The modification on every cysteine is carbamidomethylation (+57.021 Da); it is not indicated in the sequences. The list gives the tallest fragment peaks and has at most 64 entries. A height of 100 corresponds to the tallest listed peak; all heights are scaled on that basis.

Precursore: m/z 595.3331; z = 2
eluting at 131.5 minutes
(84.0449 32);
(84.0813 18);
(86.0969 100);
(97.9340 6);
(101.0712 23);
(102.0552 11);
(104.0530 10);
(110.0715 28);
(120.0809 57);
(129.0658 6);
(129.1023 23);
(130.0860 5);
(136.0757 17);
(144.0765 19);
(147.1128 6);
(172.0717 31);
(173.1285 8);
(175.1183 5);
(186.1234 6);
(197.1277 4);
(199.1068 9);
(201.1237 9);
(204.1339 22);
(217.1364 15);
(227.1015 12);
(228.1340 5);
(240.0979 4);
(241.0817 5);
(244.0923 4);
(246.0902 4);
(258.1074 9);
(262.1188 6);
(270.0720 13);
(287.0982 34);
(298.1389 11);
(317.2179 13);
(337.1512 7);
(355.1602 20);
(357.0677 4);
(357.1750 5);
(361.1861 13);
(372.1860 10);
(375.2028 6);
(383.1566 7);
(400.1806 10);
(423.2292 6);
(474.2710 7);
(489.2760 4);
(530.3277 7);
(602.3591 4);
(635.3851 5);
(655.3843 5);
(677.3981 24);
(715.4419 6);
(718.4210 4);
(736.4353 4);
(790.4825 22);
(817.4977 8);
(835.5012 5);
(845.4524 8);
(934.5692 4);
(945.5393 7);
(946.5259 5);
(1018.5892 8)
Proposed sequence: (+43.01)-QDIIFNVIGK
ID confidence: probable, 85%
Also possible: other (unlikely, 15%)
Formula: C54H88N14O16 | Calculated monoisotopic mass: 1188.6503 Da | Intensity explained: 64% | Cleavages seen: 8 of 9 | Stretches of unproven order: N6-V7
Peaks accounted for: y1 at 147.1128; y2 at 204.1339; y3 at 317.2179; y5 at 530.3277; y6 at 677.3981; y7 at 790.4825; y9 at 1018.5892; b1 at 172.0717; b2 at 287.0982; b3 at 400.1806; y1-H2O at 129.1023; y1-NH3 at 130.0860; y2-H2O at 186.1234; b2-NH3 at 270.0720; b3-NH3 at 383.1566; a1 at 144.0765; a3 at 372.1860; internal FN at 262.1188; internal FNV at 361.1861; internal IFN at 375.2028; internal IFNV at 474.2710; imm Q-NH3 at 84.0449; imm K-NH3 at 84.0813; imm L/I at 86.0969; imm Q at 101.0712; imm F at 120.0809

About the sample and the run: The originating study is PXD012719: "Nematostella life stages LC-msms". Sample origin: Nematostella vectensis. The protein sample was treated with trypsin for digestion. Instrument: Q Exactive, HCD.